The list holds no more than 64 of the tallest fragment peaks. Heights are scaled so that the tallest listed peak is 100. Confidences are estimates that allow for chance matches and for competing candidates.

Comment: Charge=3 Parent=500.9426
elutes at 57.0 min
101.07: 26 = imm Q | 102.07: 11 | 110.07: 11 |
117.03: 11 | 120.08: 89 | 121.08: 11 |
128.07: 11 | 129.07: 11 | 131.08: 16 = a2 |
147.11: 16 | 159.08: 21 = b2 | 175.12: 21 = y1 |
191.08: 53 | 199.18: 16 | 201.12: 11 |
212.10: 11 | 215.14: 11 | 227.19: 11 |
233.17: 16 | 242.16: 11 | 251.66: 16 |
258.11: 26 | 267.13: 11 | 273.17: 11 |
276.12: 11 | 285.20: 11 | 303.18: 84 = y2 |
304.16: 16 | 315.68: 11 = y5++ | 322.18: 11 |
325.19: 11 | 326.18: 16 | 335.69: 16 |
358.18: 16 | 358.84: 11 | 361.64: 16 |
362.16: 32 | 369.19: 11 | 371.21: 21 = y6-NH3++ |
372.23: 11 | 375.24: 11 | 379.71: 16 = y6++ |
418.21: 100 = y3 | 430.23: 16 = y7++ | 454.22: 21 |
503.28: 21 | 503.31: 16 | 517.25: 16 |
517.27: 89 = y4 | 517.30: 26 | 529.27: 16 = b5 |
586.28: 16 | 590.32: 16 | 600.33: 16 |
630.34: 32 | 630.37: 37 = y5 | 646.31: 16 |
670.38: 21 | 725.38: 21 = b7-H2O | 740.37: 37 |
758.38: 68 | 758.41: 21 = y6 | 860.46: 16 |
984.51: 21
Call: SALQEITQLVDQR
How sure: very strong, 99%
PTMs: none; Precursor error: +7.7 ppm; Intensity explained: 36%; Observed mass: 1499.806 Da; Residues the ladder does not order: S1-A2, L3-E5

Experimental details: Taxon: Cannabis sativa. Digestion was done with trypsin. Instrument and fragmentation method: TripleTOF 6600, CID.